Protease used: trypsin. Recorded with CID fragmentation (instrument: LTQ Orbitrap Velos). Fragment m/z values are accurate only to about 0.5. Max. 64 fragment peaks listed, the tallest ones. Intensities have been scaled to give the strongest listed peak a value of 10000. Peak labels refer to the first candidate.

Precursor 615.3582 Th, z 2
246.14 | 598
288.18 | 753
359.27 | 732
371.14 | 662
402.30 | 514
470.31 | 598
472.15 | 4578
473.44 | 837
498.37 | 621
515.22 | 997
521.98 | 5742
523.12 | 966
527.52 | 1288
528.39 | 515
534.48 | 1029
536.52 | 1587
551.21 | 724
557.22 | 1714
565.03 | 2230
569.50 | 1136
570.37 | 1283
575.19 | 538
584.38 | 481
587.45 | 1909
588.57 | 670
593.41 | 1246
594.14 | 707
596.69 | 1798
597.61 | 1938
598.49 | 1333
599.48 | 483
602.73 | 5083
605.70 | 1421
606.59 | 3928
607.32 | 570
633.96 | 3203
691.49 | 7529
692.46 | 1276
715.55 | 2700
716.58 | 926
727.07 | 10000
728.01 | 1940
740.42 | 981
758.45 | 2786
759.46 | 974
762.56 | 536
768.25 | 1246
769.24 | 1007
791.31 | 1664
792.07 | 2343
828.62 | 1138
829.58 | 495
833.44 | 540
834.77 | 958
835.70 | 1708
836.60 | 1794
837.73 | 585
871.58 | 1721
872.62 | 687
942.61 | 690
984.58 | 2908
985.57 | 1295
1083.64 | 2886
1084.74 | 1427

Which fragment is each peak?
246.14 -> y_2, 288.18 -> b_3, 359.27 -> y_3, 402.30 -> b_4, 472.15 -> y_8 2+, 498.37 -> b_5-NH3, 515.22 -> b_5, 536.52 -> y_9 2+, 565.03 -> y_10 2+, 570.37 -> y_5-NH3, 587.45 -> y_5, 588.57 -> y_5 13C, 606.59 -> prec-H2O 2+, 715.55 -> y_6, 716.58 -> y_6 13C, 740.42 -> b_7-H2O, 758.45 -> b_7, 759.46 -> b_7 13C, 828.62 -> y_7, 829.58 -> y_7 13C, 871.58 -> b_8, 872.62 -> b_8 13C, 942.61 -> y_8, 984.58 -> b_9, 985.57 -> b_9 13C, 1083.64 -> b_10, 1084.74 -> b_10 13C

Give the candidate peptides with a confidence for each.
TGENLKDILVK, probability 0.99